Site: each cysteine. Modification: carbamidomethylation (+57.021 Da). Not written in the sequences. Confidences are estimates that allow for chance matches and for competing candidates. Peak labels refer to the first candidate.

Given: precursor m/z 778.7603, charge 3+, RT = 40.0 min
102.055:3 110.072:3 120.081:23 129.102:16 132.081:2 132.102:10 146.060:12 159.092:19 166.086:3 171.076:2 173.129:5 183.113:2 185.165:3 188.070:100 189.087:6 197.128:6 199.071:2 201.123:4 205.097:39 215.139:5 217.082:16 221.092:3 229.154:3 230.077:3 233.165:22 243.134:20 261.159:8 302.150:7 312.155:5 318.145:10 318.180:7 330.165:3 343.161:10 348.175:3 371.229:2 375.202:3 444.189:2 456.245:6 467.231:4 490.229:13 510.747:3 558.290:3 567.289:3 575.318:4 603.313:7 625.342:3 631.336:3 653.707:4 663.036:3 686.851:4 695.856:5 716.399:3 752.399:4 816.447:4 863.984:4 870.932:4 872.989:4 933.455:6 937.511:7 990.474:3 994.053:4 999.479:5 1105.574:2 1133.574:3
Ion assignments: 243.134 y2-H2O, 132.102 y1, 937.511 b17++, 933.455 b9, 695.856 b13++, 312.155 b3, 994.053 b18++, 752.399 b14++, 872.989 b16++, 686.851 b13-H2O++, 467.231 b9++, 863.984 b16-H2O++, 816.447 b15++, 510.747 b10++, 631.336 b12++, 110.072 imm H, 102.055 imm E, 330.165 y3-H2O, 1133.574 b11, 348.175 y3, 567.289 b11++, 183.113 a2, 1105.574 a11, 371.229 internal LKE
Peptide call: [-17.0265]-QVTVGRHGDSLKEIKIEISEL (confidence 0.99)
PTMs: cyclisation to pyroglutamate on the N-terminus
Elemental formula: C102H172N28O34
Monoisotopic mass: 2333.2591 Da
Precursor mass error: -0.0 ppm
Share of listed intensity explained: 22%
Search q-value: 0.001
From protein: Keratin, type II cytoskeletal 2 epidermal (KRT2, P35908)
Location: 379-399
Precursor neutral mass: 2333.259 Da
Residues the ladder does not order: Q1-T3, V4-D9, S19-E20

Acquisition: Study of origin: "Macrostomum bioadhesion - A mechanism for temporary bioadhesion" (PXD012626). Biological source: Macrostomum lignano. The sample: strain: DV1; material: adhesive footprints. The digest was prepared with chymotrypsin. The peptide ions were fragmented by HCD; the mass spectrometer was Q Exactive.